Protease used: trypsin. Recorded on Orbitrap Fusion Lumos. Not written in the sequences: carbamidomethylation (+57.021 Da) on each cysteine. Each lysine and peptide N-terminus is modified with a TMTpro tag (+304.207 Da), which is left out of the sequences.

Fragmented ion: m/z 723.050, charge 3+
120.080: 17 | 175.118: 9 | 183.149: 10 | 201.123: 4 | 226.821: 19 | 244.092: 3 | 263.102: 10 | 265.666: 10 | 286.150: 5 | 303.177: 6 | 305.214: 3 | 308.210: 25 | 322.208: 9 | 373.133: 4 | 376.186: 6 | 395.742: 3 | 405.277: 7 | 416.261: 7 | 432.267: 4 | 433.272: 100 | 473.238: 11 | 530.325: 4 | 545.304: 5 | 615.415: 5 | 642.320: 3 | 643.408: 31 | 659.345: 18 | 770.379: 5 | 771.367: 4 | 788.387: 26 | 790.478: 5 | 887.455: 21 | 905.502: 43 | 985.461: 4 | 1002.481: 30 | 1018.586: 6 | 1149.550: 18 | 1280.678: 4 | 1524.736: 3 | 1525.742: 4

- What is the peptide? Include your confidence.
  QPIFDLFDVENEIQR (99%)

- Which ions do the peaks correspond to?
  175.118 y1, 303.177 y2, 416.261 y3, 545.304 y4, 659.345 y5, 788.387 y6, 887.455 y7, 1002.481 y8, 1149.550 y9, 1524.736 y12, 433.272 b1, 530.325 b2, 643.408 b3, 790.478 b4, 905.502 b5, 1018.586 b6, 1280.678 b8, 286.150 y2-NH3, 642.320 y5-NH3, 770.379 y6-H2O, 771.367 y6-NH3, 985.461 y8-NH3, 405.277 a1, 615.415 a3, 244.092 EN internal, 263.102 FD internal, 373.133 ENE internal, 376.186 IFD internal, 473.238 PIFD internal, 120.080 imm. F, 305.214 whole tag, 1525.742 y12 iso1

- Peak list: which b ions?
  b1, b2, b3, b4, b5, b6 and b8.